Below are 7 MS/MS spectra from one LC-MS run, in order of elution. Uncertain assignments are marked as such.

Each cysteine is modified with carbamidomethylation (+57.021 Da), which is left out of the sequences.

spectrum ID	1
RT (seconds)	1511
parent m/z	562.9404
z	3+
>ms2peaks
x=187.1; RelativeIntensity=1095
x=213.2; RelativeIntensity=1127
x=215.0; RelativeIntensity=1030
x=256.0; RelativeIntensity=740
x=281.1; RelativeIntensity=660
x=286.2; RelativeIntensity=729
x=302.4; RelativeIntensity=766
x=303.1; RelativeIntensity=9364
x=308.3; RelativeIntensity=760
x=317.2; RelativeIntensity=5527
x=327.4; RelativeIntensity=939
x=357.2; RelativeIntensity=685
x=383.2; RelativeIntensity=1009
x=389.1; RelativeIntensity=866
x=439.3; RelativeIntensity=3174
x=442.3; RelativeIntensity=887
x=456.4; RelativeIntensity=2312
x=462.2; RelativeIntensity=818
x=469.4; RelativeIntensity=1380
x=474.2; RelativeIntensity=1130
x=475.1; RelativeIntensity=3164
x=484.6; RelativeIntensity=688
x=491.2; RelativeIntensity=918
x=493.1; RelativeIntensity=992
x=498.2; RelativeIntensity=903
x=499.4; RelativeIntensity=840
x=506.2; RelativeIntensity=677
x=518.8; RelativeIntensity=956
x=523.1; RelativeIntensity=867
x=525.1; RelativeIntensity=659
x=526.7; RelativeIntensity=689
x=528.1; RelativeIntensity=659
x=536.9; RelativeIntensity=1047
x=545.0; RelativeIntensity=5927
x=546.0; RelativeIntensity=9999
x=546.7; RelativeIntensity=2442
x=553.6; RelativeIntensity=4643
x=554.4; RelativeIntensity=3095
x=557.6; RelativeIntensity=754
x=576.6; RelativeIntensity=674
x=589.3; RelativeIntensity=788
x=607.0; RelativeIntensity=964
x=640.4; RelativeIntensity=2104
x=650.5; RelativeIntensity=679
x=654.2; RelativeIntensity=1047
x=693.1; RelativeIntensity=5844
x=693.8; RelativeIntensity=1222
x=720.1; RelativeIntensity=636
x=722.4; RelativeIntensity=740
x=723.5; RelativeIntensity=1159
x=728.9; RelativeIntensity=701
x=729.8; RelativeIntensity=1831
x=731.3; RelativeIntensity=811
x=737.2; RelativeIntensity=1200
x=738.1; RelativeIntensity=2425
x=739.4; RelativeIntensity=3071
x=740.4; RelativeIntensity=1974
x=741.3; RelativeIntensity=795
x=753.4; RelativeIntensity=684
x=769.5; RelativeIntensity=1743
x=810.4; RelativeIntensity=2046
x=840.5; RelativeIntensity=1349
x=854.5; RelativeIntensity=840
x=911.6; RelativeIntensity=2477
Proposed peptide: HGIMTTVHAYTGDQR
ID confidence: very strong, 99%
Modifications: none | Monoisotopic mass: 1685.7944 Da | Mass error: +3.0 ppm | Cleavages seen: 6 of 14
What each peak is: 303.1 is y2 | 693.1 is b13++ | 317.2 is b9+++ | 439.3 is b4 or b8++ | 475.1 is b9++ or y4 | 739.4 is y6 | 810.4 is y7 | 474.2 is y8++ | 607.0 is b11++ | 308.3 is b3 | 286.2 is y2-NH3

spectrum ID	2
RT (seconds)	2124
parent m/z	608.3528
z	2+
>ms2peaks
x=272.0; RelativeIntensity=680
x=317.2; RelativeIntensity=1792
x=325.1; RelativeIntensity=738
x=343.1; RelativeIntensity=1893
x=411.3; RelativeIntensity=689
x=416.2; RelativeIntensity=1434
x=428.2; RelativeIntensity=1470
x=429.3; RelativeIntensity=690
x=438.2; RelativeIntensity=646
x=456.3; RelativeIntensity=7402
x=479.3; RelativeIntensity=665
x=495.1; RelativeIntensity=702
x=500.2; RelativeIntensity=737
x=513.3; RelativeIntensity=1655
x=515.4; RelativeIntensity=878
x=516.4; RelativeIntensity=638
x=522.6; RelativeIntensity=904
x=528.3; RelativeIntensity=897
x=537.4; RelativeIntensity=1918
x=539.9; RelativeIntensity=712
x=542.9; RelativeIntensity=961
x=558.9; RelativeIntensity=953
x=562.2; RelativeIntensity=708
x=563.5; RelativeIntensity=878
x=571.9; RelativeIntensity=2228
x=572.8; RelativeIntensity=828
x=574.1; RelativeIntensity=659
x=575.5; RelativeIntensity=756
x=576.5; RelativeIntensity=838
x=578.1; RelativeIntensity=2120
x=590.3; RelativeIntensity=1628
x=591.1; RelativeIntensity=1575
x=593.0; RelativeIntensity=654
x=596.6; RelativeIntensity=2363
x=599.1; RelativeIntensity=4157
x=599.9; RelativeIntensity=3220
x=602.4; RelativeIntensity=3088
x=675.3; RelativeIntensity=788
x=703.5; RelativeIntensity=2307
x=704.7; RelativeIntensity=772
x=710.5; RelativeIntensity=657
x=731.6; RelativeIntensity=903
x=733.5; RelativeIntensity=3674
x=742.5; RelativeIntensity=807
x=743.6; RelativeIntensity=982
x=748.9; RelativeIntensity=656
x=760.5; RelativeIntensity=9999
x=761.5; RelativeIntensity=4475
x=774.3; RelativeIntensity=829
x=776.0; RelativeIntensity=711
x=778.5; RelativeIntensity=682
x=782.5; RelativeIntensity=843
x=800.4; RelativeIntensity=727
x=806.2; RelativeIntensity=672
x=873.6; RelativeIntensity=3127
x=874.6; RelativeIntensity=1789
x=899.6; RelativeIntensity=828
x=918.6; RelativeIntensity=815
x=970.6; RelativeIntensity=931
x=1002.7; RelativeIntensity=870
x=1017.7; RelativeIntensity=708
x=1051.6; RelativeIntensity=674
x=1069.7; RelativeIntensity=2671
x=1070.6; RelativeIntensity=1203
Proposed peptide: AAAELGTSVVAVK
ID confidence: very strong, 99%
Modifications: none | Monoisotopic mass: 1214.6871 Da | Mass error: +3.3 ppm | Cleavages seen: 11 of 12
What each peak is: 760.5 is y8 | 456.3 is b5 | 761.5 is y8 M+1 | 599.1 is prec-H2O++ | 873.6 is y9 | 602.4 is y6 | 1069.7 is b12 | 703.5 is y7 | 537.4 is y11++ | 343.1 is b4 | 317.2 is y3 | 874.6 is y9 M+1 | 513.3 is b6 | 428.2 is a5 | 416.2 is y4 | 1070.6 is b12 M+1 | 970.6 is b11 | 515.4 is y5 | 1002.7 is y10 | 782.5 is b9-H2O | 899.6 is b10 | 742.5 is y8-H2O | 704.7 is y7 M+1 | 325.1 is b4-H2O | 800.4 is b9 | 495.1 is b6-H2O | 1051.6 is b12-H2O | 438.2 is b5-H2O

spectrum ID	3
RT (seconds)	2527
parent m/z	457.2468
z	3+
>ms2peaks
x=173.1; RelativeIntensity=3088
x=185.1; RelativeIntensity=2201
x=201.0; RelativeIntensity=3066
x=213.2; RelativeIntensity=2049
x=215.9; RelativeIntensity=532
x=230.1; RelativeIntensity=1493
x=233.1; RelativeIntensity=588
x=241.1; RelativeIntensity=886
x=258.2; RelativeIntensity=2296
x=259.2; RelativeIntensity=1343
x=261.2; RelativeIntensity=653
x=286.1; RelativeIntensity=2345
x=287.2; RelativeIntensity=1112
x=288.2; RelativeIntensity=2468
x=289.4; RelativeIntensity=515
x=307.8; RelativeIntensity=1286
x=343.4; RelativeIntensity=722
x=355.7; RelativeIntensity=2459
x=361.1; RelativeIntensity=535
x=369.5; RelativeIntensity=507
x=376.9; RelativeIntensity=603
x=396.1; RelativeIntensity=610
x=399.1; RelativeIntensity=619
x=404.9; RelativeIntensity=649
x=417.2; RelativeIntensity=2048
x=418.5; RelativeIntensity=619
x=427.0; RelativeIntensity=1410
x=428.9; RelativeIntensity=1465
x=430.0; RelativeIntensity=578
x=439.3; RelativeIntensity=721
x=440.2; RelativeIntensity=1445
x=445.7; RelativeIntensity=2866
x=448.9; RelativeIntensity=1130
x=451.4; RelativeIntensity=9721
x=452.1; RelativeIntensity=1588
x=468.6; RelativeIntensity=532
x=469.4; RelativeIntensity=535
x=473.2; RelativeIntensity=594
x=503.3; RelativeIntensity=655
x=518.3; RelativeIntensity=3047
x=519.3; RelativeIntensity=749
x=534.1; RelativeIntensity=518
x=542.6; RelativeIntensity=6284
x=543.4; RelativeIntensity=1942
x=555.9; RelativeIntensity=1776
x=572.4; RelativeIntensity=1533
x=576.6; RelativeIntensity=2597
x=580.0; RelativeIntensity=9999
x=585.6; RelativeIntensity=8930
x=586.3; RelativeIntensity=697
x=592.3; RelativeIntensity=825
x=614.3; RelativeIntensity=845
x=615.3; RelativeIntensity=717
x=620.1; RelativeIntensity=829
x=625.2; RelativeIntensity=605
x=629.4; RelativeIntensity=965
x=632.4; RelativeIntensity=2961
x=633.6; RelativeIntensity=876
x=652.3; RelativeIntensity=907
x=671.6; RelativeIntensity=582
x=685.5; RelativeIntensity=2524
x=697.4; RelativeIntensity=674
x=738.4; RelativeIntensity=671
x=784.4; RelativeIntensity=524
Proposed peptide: SLTHWINTEIR
ID confidence: very strong, 99%
Modifications: none | Monoisotopic mass: 1368.7150 Da | Mass error: +2.6 ppm | Cleavages seen: 6 of 10
What each peak is: 451.4 is prec-H2O+++ | 585.6 is y9++ | 173.1 is a2 | 201.0 is b2 | 518.3 is y4 | 632.4 is y5 | 288.2 is y2 | 417.2 is y3 | 427.0 is b7++ | 614.3 is y5-H2O | 519.3 is y4 M+1 | 439.3 is b4 | 738.4 is b6

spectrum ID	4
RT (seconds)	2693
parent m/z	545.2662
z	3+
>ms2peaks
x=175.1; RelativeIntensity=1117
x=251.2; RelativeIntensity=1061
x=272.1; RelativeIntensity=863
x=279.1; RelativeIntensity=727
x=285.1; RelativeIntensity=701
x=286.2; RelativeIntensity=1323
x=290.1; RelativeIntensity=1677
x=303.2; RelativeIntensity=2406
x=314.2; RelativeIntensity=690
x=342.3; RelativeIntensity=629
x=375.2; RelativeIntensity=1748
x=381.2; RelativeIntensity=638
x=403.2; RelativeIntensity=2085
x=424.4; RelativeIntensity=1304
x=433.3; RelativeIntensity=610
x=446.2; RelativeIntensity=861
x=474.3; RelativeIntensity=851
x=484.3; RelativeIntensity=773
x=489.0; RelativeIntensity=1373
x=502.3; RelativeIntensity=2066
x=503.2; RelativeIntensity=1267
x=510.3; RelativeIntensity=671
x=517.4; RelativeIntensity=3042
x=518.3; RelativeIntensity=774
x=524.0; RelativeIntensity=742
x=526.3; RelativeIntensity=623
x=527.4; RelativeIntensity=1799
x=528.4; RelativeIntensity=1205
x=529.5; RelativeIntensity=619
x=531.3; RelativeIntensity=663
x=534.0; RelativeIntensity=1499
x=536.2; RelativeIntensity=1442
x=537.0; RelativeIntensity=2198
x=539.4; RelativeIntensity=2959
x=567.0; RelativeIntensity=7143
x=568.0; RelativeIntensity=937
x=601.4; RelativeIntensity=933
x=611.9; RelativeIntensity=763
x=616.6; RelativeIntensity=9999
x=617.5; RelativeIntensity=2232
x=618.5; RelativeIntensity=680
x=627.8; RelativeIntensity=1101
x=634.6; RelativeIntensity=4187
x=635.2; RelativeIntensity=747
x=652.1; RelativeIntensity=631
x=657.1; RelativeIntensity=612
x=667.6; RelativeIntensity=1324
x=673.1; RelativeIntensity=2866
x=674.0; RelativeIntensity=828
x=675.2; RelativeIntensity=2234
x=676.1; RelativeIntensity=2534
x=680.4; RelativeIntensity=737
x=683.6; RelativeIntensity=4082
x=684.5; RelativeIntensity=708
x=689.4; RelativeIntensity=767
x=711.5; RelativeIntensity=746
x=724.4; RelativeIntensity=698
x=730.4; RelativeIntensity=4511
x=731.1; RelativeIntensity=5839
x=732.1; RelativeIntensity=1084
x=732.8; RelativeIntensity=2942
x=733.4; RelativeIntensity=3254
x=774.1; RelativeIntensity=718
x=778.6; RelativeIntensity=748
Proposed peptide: SSDIVVSVFN(deam)GSHER
ID confidence: strong, 90%
Modifications: deamidation on N10 | Monoisotopic mass: 1632.7744 Da | Mass error: +1.5 ppm | Cleavages seen: 6 of 14
What each peak is: 616.6 is y11++ | 567.0 is y10++ | 730.4 is y13++ or b14++ | 517.4 is y9++ | 539.4 is prec-H2O+++ | 673.1 is y12++ | 403.2 is b4 | 502.3 is b5 | 290.1 is b3 | 286.2 is y2-H2O | 424.4 is y7++ | 175.1 is y1 or b2 | 601.4 is b6 | 272.1 is b3-H2O | 484.3 is b5-H2O | 774.1 is y14++ | 510.3 is y4-H2O

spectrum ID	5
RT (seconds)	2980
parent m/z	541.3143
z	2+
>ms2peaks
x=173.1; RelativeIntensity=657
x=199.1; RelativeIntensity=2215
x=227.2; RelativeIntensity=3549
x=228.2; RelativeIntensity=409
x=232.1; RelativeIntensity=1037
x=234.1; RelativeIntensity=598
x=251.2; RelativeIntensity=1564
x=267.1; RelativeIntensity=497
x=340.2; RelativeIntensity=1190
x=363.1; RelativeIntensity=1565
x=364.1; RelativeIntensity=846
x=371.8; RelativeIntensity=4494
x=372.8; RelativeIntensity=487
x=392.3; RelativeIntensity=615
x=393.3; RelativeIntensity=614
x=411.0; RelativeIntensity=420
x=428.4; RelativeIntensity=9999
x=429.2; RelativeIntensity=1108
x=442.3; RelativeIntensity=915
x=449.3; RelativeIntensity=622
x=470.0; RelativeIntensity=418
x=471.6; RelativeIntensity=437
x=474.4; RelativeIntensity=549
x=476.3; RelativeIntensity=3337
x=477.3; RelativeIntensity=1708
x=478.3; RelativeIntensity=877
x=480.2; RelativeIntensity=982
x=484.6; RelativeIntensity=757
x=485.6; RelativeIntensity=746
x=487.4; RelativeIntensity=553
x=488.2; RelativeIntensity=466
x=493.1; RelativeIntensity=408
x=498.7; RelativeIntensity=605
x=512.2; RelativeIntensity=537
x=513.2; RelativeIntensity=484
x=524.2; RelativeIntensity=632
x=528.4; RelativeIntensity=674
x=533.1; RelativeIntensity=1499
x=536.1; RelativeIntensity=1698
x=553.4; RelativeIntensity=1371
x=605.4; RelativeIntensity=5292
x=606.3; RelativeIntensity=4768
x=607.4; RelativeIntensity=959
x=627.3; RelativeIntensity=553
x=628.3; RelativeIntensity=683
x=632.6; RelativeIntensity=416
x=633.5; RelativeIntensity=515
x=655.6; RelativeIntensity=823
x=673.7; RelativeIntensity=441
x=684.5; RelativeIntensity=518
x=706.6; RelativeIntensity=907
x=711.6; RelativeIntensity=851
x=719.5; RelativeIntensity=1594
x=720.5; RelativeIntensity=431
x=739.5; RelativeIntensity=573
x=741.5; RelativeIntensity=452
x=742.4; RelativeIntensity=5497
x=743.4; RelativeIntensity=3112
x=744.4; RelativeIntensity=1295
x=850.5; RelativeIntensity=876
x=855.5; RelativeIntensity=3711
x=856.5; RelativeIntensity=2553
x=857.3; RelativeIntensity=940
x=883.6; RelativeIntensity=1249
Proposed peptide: LIIHEIMGR
ID confidence: very strong, 99%
Modifications: none | Monoisotopic mass: 1080.6114 Da | Mass error: +2.5 ppm | Cleavages seen: 6 of 8
What each peak is: 428.4 is y7++ | 742.4 is y6 | 605.4 is y5 | 371.8 is y6++ | 855.5 is y7 | 227.2 is b2 | 476.3 is y4 | 743.4 is y6 M+1 | 856.5 is y7 M+1 | 199.1 is a2 | 719.5 is b6 | 363.1 is y3 | 533.1 is prec-NH3++ | 340.2 is b3 | 232.1 is y2 | 850.5 is b7 | 449.3 is a4 | 720.5 is b6 M+1

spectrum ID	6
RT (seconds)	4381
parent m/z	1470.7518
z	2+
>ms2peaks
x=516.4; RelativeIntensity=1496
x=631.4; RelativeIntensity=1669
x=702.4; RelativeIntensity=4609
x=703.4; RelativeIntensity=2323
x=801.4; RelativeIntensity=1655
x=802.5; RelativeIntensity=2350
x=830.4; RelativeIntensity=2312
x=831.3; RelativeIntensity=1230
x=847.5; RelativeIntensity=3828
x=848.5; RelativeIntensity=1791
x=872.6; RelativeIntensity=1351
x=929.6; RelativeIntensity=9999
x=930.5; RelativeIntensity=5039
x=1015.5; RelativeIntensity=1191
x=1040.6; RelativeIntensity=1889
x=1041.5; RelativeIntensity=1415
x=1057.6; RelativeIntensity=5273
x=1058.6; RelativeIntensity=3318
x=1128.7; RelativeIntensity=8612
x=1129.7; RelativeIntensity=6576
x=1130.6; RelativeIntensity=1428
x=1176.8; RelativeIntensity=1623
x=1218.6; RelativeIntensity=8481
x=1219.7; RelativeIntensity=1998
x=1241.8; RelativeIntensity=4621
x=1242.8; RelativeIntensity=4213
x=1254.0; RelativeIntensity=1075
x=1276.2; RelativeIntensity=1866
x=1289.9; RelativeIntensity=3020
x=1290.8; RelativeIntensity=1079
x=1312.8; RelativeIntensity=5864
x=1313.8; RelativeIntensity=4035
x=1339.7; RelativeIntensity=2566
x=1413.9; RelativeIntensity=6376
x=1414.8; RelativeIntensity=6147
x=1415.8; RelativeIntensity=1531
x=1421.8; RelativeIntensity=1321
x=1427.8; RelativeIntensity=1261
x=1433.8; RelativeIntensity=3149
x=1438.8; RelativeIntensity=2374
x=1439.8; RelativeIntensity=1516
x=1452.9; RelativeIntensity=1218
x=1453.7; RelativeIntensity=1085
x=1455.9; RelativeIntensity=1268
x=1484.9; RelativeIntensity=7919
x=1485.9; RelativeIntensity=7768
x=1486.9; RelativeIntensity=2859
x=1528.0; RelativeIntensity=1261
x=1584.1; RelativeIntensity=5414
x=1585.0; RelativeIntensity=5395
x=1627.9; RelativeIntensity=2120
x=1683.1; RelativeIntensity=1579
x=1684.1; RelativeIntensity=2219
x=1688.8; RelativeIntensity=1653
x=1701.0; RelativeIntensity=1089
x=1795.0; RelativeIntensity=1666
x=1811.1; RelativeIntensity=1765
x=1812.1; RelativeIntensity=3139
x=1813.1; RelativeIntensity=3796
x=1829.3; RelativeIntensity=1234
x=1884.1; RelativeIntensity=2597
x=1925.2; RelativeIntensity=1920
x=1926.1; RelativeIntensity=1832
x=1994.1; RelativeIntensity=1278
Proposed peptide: YVQNPNMPAN(deam)QVVATALAQGAVADEVLR
ID confidence: weak, 45%
Competing matches: YVQNPN(deam)MPANQVVATALAQGAVADEVLR [very weak, 25%]; YVQNPNMPANQ(deam)VVATALAQGAVADEVLR [very weak, 10%]; YVQN(deam)PNMPANQVVATALAQGAVADEVLR [very weak, 10%]
Too few site-determining ions to place the modification firmly.
What each peak is, assuming the first: 929.6 is y9 | 1128.7 is y11 | 1218.6 is y24++ | 1484.9 is y15 | 1485.9 is y15 M+1 | 1129.7 is y11 M+1 | 1413.9 is y14 | 1414.8 is y14 M+1 | 1312.8 is y13 | 1584.1 is y16 | 1585.0 is y16 M+1 | 1057.6 is y10 | 930.5 is y9 M+1 | 1241.8 is y12 | 702.4 is y6 | 1242.8 is y12 M+1 | 1313.8 is y13 M+1 | 847.5 is b7 | 1813.1 is b17 | 1058.6 is y10 M+1 | 1884.1 is b18 | 1339.7 is b12-H2O | 1438.8 is b13-H2O | 703.4 is y6 M+1 | 830.4 is b7-NH3 | 1040.6 is y10-NH3 | 1926.1 is y19 | 848.5 is b7 M+1 | 1811.1 is y18 | 631.4 is y5 | 1795.0 is b17-H2O | 801.4 is y7 | 1683.1 is y17 | 516.4 is y4 | 1130.6 is b10 | 1041.5 is y10-NH3 M+1 | 872.6 is y8 | 1994.1 is b19-H2O | 1528.0 is b14 | 831.3 is b7-NH3 M+1 | 1015.5 is b9

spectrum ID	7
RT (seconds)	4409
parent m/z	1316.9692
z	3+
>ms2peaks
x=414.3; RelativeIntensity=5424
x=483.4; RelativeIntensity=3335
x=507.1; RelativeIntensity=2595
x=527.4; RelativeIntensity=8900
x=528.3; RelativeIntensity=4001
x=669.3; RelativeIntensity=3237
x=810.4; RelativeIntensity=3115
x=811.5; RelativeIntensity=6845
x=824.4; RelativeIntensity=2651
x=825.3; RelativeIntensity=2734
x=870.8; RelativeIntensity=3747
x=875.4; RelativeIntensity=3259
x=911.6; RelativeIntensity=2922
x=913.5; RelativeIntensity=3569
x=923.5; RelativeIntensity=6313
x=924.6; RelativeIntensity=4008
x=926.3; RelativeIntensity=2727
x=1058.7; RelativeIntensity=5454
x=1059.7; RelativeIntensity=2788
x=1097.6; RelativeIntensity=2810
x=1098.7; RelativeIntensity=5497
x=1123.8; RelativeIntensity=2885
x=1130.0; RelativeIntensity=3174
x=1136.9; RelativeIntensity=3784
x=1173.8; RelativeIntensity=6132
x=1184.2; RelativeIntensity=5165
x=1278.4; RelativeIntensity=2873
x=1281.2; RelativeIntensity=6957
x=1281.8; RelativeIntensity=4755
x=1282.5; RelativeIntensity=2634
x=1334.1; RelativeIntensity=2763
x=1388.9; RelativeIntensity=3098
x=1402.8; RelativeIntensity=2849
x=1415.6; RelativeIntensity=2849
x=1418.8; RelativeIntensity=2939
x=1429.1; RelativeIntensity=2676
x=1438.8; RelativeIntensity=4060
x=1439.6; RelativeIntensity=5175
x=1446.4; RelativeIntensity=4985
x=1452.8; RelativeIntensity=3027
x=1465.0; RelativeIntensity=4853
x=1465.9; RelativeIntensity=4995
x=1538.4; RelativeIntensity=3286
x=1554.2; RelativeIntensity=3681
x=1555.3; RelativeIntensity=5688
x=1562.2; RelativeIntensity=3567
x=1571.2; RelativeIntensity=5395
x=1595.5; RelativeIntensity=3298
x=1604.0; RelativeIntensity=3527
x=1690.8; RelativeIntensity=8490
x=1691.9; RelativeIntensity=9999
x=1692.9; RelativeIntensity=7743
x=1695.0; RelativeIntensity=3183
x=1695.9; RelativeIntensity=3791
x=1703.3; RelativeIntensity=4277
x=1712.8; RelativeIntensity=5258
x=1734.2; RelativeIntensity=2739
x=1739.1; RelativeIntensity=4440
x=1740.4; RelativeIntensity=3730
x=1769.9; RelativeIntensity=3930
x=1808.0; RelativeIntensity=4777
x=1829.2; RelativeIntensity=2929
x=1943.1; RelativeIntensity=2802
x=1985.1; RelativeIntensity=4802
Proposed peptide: FGFTAYHVGDEVDAALLQADHPEYQDFTPADLPGIK selected as M+1
ID confidence: moderate, 80%
Competing matches: none of these [very weak, 20%]
What each peak is: 1691.9 is y15 M+1 | 527.4 is y5 | 1690.8 is y15 | 923.5 is b8 | 1173.8 is y11 | 1058.7 is y10 | 414.3 is y4 | 1712.8 is y31++ | 1465.9 is y13 M+1 | 1465.0 is y13 | 1438.8 is b13 | 924.6 is b8 M+1 | 528.3 is y5 M+1 | 1130.0 is b21++ | 810.4 is y8 | 911.6 is y9 | 1943.1 is y17 | 1059.7 is y10 M+1 | 824.4 is b7

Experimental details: Organism(s): Cutibacterium granulosum DSM 20700. Proteolytic enzyme: trypsin. MS2 spectra: CID, acquired on Orbitrap Fusion Lumos. MS2 resolution: low (0.5 m/z tolerance).